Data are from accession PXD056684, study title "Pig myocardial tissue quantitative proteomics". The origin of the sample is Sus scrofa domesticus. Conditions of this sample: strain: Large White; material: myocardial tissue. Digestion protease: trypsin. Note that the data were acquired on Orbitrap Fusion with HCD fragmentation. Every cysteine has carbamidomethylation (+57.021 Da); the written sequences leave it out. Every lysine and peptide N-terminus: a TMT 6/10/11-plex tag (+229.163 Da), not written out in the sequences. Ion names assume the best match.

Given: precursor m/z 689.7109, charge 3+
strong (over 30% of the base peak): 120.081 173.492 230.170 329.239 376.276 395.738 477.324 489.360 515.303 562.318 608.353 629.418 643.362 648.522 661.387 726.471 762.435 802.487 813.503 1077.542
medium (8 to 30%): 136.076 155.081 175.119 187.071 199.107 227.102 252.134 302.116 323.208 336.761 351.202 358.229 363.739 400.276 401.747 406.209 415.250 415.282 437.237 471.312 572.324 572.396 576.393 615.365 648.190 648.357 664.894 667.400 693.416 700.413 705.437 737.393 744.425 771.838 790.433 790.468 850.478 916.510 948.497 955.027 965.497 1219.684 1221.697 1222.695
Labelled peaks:
y1 376.276
y2 489.360
y4 693.416
y5 790.468
y5(2+) 395.738
b1 329.239
b2 400.276
b3 515.303
b4 572.324
b5 643.362
b6 790.433
b8 948.497
b9 1077.542
y3-64 572.396
y4-64 629.418
y5-64 726.471
y5-64(2+) 363.739
y6-64 813.503
a5 615.365
a6 762.435
PGM[Oxidation] internal 302.116
Imm-F 120.081
cleaved tag 230.170
Likeliest peptide: VAN[Deamidated]GAFTGEISPGM[Oxidation]IK
Conf.: 80%
Runners-up: VAN[Deamidated]GAFTGEISP[Oxidation]GMIK (20%)
Neutral mass: 2066.111 Da